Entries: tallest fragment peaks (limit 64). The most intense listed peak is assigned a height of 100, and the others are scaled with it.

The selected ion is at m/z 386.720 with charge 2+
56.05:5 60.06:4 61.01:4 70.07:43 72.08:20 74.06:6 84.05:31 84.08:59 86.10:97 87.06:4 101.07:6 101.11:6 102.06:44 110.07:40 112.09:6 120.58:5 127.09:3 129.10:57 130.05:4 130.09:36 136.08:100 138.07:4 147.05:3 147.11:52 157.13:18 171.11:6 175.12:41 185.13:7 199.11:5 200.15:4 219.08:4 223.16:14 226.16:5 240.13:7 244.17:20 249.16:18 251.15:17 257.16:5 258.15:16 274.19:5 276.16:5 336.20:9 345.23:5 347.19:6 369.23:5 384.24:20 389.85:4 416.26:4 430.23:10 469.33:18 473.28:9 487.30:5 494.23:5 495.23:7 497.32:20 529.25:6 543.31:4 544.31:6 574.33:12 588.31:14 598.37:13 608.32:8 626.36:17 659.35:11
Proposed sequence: TPSAAAVR [65%]; else LADQAVR [30%]
The evidence is split between these peptides.
Neutral mass: 771.425 Da
Annotated peaks (best match):
- 175.12: y1
- 274.19: y2
- 345.23: y3
- 416.26: y4
- 487.30: y5
- 574.33: y6
- 336.20: y7++
- 199.11: b2
- 257.16: y2-NH3
- 74.06: a1
- 171.11: a2
- 258.15: a3
- 70.07: imm. P
- 72.08: imm. V
- 112.09: imm. R-NH3

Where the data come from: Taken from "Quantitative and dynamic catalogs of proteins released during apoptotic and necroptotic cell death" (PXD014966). Organism: Homo sapiens. Protease: trypsin. Fragmentation | HCD.